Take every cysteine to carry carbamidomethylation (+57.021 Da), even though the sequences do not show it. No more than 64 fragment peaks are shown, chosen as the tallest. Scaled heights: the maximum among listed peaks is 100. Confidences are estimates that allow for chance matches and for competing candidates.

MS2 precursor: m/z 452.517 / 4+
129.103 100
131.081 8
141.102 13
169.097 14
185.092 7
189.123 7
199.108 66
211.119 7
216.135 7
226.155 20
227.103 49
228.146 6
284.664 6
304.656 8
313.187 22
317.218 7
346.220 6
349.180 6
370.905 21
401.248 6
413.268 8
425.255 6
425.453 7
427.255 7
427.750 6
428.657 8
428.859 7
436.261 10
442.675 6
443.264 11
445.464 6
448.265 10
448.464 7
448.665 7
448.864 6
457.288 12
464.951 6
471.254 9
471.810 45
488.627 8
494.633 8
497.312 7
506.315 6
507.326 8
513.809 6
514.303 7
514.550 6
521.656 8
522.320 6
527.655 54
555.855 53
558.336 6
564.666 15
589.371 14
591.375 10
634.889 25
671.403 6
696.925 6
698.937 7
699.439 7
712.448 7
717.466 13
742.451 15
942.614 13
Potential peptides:
  PEPSKSAPAPKKGSKKAV (0.99)
Theoretical neutral mass: 1806.0363 Da
Share of listed intensity explained: 60%
Bonds covered: 12 of 17
Protein match: Histone H2B type 1-N (H2BC15, Q99877)
Protein positions: 2-19
Observed mass: 1806.039 Da
Assignments: 189.123 y2, 317.218 y3, 589.371 y6, 717.466 y7, 942.614 y9, 471.810 y9++, 507.326 y10++, 555.855 y11++, 370.905 y11+++, 591.375 y12++, 634.889 y13++, 698.937 y14++, 742.451 y15++, 527.655 y16+++, 227.103 b2, 349.180 b7++, 304.656 b6-H2O++, 199.108 a2, 448.265 prec-NH3++++, 141.102 internal AP-CO, 169.097 internal AP, 185.092 internal PS, 216.135 internal SK, 226.155 internal PK, 313.187 internal PSK, 401.248 internal KKGS, 471.254 internal PSKSA, 699.439 y14++ isotope

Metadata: Origin (species): Homo sapiens. The study asks whether peptides from dietary cow's milk proteins pass into human breast milk. Breast milk from mothers drinking a cup of bovine milk daily was compared, in blinded assays, with milk from mothers on a strict dairy-free diet, using LC-MS/MS peptide identification alongside Western blot and ELISA. Sample details: material: breast milk. The method of fragmentation was HCD.